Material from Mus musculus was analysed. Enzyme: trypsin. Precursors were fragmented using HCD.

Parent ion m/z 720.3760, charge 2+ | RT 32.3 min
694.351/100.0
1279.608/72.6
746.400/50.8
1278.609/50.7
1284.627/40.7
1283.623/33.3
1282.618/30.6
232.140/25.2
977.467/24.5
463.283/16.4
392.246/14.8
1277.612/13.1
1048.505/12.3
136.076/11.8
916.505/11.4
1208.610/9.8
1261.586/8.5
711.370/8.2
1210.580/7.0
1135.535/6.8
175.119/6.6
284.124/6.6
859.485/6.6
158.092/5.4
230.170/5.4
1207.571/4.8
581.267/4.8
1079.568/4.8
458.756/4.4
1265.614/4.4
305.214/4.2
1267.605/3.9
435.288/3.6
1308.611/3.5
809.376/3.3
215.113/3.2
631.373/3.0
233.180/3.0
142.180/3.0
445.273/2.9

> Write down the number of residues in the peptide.
Peptide length = 11 residues.

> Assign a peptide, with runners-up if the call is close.
[TMTpro]-SAPADLGYEGR
Confidence: 99%

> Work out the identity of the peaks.
imm(Y) (136.076); y1-17 (158.092); y1 (175.119); y2-17 (215.113); y2 (232.140); int(PAD) (284.124); whole tag (305.214); b1 (392.246); a2 (435.288); b2-18 (445.273); b2 (463.283); y5 (581.267); b4 (631.373); y6 (694.351); precursor-18^2 (711.370); b5 (746.400); y7 (809.376); b6 (859.485); b7 (916.505); y9 (977.467); y10 (1048.505); b8 (1079.568); b9 (1208.610)